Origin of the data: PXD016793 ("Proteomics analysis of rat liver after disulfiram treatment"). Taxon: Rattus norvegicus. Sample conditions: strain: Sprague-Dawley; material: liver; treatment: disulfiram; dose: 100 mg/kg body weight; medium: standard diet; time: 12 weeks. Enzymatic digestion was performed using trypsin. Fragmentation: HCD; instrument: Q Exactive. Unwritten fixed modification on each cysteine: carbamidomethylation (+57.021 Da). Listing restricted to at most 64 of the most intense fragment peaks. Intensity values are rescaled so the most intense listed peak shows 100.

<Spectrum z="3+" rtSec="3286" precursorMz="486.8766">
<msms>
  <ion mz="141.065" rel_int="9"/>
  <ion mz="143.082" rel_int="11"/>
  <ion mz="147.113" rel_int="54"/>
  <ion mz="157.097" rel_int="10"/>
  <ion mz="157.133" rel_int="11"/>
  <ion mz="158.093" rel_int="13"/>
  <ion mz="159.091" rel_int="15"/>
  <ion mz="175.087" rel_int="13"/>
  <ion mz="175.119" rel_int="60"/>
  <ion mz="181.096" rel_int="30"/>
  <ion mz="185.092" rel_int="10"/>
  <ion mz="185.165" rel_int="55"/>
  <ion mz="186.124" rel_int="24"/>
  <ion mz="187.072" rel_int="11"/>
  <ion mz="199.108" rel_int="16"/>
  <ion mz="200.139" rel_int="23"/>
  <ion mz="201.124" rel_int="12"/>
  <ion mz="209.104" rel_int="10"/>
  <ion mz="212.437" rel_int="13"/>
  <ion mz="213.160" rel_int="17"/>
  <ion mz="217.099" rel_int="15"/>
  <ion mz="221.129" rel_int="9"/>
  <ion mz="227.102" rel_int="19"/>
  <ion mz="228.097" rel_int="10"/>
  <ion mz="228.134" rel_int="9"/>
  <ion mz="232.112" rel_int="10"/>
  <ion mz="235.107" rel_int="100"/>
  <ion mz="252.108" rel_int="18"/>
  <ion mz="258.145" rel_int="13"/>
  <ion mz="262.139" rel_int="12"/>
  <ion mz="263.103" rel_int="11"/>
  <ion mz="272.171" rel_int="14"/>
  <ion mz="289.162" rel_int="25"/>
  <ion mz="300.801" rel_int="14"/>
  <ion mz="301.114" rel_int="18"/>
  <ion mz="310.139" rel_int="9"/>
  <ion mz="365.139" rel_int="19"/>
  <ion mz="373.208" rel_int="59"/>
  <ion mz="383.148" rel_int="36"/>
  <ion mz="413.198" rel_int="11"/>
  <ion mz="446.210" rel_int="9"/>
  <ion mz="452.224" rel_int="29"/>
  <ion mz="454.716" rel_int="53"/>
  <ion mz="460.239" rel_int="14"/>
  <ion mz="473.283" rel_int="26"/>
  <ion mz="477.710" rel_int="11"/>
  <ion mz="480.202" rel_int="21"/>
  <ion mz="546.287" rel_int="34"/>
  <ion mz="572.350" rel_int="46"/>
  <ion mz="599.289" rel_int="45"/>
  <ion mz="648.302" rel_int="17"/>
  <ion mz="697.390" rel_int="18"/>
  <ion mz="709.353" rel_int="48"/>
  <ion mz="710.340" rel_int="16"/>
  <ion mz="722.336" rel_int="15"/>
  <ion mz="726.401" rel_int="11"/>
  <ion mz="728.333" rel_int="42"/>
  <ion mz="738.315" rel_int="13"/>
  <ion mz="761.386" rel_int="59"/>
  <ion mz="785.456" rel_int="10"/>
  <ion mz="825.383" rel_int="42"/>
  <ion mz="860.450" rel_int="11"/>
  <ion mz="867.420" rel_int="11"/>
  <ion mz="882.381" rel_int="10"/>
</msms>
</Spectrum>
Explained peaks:
y1 +K	147.113
y3 +PE	373.208
y4 +S	460.239
y6 +DF	722.336
b2 +HN	252.108
b3 +M	383.148
b4 +P	480.202
y2-H2O	258.145
b3-H2O	365.139
Hits:
1. HNMPPCDFSPEK (prob. 0.99)
Modified residues: only the fixed ones | Monoisotopic mass: 1457.6068 Da | Mass error: +0.8 ppm | From protein: Alanine--glyoxylate aminotransferase 2, mitochondrial (Agxt2, Q64565) | Protein's organism: Rattus norvegicus | Stretches of unproven order: H1-N2, P5-C6, D7-F8, P10-E11